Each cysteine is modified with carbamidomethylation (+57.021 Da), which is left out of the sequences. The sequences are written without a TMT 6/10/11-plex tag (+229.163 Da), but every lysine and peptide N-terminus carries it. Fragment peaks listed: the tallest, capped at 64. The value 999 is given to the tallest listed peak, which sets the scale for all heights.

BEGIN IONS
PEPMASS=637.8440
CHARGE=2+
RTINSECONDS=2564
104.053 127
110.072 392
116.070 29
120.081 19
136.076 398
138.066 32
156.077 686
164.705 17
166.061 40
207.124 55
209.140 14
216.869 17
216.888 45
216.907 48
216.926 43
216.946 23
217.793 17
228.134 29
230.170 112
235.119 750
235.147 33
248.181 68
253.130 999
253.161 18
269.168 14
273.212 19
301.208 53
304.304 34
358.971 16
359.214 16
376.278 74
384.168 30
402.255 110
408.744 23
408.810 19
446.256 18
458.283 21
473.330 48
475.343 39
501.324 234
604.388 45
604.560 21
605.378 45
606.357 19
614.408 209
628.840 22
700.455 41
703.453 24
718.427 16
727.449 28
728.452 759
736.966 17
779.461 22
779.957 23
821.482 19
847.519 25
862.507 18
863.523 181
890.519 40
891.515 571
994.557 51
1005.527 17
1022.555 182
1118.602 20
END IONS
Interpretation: ATVLNYMPH
Assignment confidence: 0.99
PTMs: only the fixed ones
Formula: C55[13C]4H92N13[15N]O15S
Calculated mass: 1273.6692 Da
Mass error: +3.3 ppm
Intensity explained: 84%
Bonds covered: 8 of 8
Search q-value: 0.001
Precursor neutral mass: 1273.673 Da
Order not shown by the fragments: none
Labelled peaks: {"imm M": 104.05, "imm H": 110.07, "imm Y": 136.08, "y1-H2O": 138.07, "y1": 156.08, "LN internal": 228.13, "cleaved tag": 230.17, "y2-H2O": 235.12, "y2": 253.13, "a1": 273.21, "b1": 301.21, "y3": 384.17, "b2": 402.26, "a3": 473.33, "b3": 501.32, "b4": 614.41, "precursor-H2O 2+": 628.84, "a5": 700.46, "b5": 728.45, "a6": 863.52, "b6": 891.52, "a7": 994.56, "b7-NH3": 1005.53, "b7": 1022.56}

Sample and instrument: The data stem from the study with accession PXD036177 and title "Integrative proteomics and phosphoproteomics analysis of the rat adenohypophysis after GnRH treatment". Source organism: Rattus norvegicus. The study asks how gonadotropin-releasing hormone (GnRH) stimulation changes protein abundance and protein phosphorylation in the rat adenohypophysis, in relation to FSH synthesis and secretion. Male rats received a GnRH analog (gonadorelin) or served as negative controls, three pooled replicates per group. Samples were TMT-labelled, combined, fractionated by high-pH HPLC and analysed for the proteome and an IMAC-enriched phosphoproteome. Recorded for this sample: material: adenohypophysis; multiplexed conditions: negative control and GnRH (gonadorelin) treated. The protease used was trypsin. The mass spectrometer used was Q Exactive HF, with HCD as the fragmentation method.